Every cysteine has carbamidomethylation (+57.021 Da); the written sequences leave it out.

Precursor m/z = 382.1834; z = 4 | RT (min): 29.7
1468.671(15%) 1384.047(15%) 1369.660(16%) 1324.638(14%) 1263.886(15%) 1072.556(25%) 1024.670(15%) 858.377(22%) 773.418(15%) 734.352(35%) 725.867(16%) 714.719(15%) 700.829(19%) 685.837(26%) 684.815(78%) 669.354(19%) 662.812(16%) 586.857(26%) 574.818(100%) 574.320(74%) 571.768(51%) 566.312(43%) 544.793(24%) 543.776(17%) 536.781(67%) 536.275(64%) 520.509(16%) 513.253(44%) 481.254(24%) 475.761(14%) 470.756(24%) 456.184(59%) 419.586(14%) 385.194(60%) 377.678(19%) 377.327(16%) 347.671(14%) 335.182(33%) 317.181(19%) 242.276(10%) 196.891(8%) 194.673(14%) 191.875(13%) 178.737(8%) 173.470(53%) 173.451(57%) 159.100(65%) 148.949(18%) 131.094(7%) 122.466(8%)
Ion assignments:
- 684.815: c12++
- 536.781: z9++ isotope
- 159.100: z1+
- 536.275: z9++
- 385.194: z3+
- 456.184: c4+
- 571.768: c10++
- 513.253: z4+
- 335.182: z5++
- 1072.556: z9+H+
- 470.756: z8++
- 858.377: c8+
- 669.354: z5+
Plausible peptides:
1. EDGHMVTARQEPR	near certain
Modified residues: none
Chemical formula: C61H100N22O22S
Calculated mass: 1524.7103 Da
Precursor error: -3.8 ppm
Share of listed intensity explained: 42%
Protein match: Mitochondrial amidoxime reducing component 2 (Mtarc2, Q922Q1)
Residues: 98-110

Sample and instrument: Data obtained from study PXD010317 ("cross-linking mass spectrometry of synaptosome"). Material from Mus musculus was analysed. Synaptosomes/microsomes isolated by sucrose-gradient centrifugation, cross-linked with 1 mM DSSO, reduced, alkylated, Lys-C/trypsin digested, SCX fractionated; C18 reversed-phase LC on Orbitrap with CID-MS2-MS3-ETD-MS2 acquisition. Sample details: run type: fraction series; strain: C57BL/6; material: hippocampus; extract: synaptosome fraction; treatment: DSSO cross-linking; fraction: SCX fraction 19. The proteins underwent trypsin digestion. Recorded with ETD fragmentation (instrument: LTQ Orbitrap Elite).